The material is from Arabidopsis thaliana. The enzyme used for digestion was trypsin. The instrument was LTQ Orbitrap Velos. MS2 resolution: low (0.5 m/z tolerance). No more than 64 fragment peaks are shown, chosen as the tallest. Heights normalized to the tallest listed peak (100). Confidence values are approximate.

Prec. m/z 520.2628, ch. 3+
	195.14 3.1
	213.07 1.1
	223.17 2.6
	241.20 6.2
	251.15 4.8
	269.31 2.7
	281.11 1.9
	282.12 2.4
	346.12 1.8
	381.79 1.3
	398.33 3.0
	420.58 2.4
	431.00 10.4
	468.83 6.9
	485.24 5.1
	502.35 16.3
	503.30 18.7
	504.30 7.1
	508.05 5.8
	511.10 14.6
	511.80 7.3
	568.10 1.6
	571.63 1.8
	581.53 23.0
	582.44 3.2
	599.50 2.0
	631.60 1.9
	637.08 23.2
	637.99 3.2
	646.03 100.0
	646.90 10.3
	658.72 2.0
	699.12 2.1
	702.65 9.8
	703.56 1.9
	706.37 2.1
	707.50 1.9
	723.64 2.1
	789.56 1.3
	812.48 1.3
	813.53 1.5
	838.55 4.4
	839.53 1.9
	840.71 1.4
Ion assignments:
646.03: y11^2
637.08: y11-18^2
581.53: y10^2
511.10: b9^2
431.00: y7^2 or y11^3
702.65: y12^2
241.20: a2
251.15: b2-18
398.33: b3
269.31: b2
699.12: b6
Sequence: (+42.01)-LLEGEDAHLTQYK
Confidence: good, 85%
Formula: C69H107N17O24 | Precursor error: -0.6 ppm | Intensity explained: 61% | Backbone bonds with an ion: 5 of 12 | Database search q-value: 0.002 | Protein: Keratin, type I cytoskeletal 17 (KRT17, Q04695) | Location: 387-399 | Protein's organism: Homo sapiens